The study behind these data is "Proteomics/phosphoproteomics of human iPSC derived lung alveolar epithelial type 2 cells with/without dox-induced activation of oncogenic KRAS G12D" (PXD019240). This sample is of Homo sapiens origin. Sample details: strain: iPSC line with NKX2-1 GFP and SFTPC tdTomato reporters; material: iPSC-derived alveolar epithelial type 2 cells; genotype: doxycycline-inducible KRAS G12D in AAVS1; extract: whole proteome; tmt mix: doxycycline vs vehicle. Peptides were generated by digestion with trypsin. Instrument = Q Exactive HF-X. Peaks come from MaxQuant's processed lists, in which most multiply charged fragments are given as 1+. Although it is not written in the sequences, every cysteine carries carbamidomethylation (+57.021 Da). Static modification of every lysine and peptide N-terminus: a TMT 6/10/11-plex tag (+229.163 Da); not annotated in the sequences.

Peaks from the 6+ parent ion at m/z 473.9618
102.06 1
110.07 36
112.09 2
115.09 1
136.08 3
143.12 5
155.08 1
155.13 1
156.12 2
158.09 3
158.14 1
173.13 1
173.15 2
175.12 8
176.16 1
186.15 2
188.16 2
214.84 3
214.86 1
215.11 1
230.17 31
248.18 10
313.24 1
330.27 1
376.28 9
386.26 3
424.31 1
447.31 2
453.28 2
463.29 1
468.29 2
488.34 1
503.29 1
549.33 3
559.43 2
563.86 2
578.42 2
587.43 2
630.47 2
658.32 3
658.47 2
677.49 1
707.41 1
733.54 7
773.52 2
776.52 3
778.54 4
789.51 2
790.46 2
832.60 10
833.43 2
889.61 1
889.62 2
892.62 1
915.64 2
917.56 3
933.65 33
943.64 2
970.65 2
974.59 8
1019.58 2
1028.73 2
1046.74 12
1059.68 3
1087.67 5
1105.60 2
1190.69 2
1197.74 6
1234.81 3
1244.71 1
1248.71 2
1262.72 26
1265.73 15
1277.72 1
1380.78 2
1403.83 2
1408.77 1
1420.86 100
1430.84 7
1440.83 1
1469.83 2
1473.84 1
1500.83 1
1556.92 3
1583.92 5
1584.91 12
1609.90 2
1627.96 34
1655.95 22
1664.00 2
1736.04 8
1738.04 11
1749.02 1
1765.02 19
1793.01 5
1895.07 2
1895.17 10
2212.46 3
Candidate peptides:
  AVSREDSVKPGAHLTVKK, highly likely, 90%
Molecular formula: C115[13C]16H224N30[15N]4O34
Theoretical neutral mass: 2837.7262 Da
Error: +0.3 ppm
Share of listed intensity explained: 42%
Bonds covered: 8 of 17
Neutral mass: 2837.727 Da
Order not fixed by the main ion series: A1-K9, P10-G11
Annotation: 102.06 -> Imm-E, 110.07 -> Imm-H, 112.09 -> Imm-R-NH3, 230.17 -> tag ion, 376.28 -> y1, 707.41 -> b9-NH3^2+, 733.54 -> y2, 832.60 -> y3, 915.64 -> y4-H2O, 933.65 -> y4, 1028.73 -> y5-H2O, 1046.74 -> y5, 1430.84 -> b9, 1556.92 -> a11, 1584.91 -> b11, 1627.96 -> a12, 1655.95 -> b12, 1765.02 -> a13, 1793.01 -> b13